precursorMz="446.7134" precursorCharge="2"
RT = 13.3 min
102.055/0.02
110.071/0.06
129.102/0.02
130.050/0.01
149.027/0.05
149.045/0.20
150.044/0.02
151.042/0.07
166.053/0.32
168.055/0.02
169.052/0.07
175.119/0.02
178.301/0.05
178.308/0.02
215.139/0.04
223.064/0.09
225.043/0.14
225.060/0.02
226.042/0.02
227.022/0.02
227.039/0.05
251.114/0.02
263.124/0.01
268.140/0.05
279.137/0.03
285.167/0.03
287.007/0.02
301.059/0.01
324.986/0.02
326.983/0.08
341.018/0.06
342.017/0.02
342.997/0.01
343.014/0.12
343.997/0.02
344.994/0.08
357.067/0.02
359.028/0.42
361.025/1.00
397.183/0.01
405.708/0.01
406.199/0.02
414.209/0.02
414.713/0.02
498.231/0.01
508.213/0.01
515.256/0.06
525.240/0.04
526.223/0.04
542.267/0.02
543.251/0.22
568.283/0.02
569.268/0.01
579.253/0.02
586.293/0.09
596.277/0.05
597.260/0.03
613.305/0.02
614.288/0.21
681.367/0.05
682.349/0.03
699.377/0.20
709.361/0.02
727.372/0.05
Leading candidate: QREEALM[Oxidation]
Estimated confidence: high, 99%
Mods: oxidation on M7; Calculated monoisotopic mass: 891.4120 Da; Share of listed intensity explained: 34%; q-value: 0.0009; Specificity: one end was not made by the enzyme
Identified fragments:
ion	m/z
imm(E)	102.055
y1	166.053
y2-CH4SO	215.139
b4-H2O++	263.124
b2-NH3	268.140
y2	279.137
b2	285.167
b3-NH3	397.183
b3	414.209
prec-CH4SO++	414.713
a4	515.256
b4-H2O	525.240
b4-NH3	526.223
b4	543.251
a5	586.293
b5-H2O	596.277
b5-NH3	597.260
b5	614.288
a6	699.377
b6-H2O	709.361
b6	727.372

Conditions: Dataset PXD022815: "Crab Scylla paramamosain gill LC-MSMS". Organism: Scylla paramamosain. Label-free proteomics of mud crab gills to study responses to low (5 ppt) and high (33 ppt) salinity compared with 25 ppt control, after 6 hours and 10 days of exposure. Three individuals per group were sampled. Gill proteins extracted with 8 M urea and sonication, cleaned up, separated by SDS-PAGE in five fractions, in-gel trypsin digestion, fractions pooled; C18 nanoLC with 194 min gradient on Orbitrap Fusion Lumos, DDA HCD; MaxQuant LFQ. Enzyme used for proteolysis: trypsin. Spectra from Orbitrap Fusion Lumos, fragmentation method HCD.